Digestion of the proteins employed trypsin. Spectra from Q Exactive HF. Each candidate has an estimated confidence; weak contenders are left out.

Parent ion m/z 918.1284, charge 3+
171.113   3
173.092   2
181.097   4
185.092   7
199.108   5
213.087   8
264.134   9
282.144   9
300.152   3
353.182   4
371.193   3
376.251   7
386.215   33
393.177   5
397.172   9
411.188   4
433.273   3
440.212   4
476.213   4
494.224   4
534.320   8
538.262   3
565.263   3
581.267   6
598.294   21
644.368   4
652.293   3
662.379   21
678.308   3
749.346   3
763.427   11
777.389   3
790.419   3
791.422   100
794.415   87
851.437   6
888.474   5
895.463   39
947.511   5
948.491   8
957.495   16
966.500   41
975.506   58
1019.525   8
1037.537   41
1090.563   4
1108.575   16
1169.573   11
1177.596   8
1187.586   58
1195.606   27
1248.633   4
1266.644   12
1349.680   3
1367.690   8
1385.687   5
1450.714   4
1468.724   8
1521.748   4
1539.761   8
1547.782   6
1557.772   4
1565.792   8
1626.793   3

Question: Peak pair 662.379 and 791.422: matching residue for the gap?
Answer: The gap comes to 129.043. The residue that fits is glutamate (E), residue mass 129.043.

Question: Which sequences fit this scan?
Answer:
* [TMTpro]-AGTQEPSPDPTTASAAATPVPDGGPR: confident, 99%

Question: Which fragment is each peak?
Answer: 386.215: y4 | 598.294: y6 | 794.415: y8 | 895.463: y9 | 966.500: y10 | 1037.537: y11 | 1108.575: y12 | 1195.606: y13 | 1266.644: y14 | 1367.690: y15 | 1565.792: y17 | 376.251: b1 | 433.273: b2 | 534.320: b3 | 662.379: b4 | 791.422: b5 | 888.474: b6 | 975.506: b7 | 1187.586: b9 | 1385.687: b11 | 1557.772: b13 | 581.267: y6-NH3 | 777.389: y8-NH3 | 948.491: y10-H2O | 1019.525: y11-H2O | 1090.563: y12-H2O | 1177.596: y13-H2O | 1248.633: y14-H2O | 1349.680: y15-H2O | 1547.782: y17-H2O | 644.368: b4-H2O | 957.495: b7-H2O | 1169.573: b9-H2O | 1539.761: b13-H2O | 1626.793: b14-H2O | 763.427: a5 | 947.511: a7 | 171.113: int. PT-CO | 173.092: int. TA | 181.097: int. PT-H2O | 185.092: int. PS | 199.108: int. PT | 213.087: int. PD | 264.134: int. PSP-H2O | 282.144: int. PSP | 371.193: int. PTTA | 397.172: int. PSPD | 411.188: int. EPSP | 494.224: int. PSPDP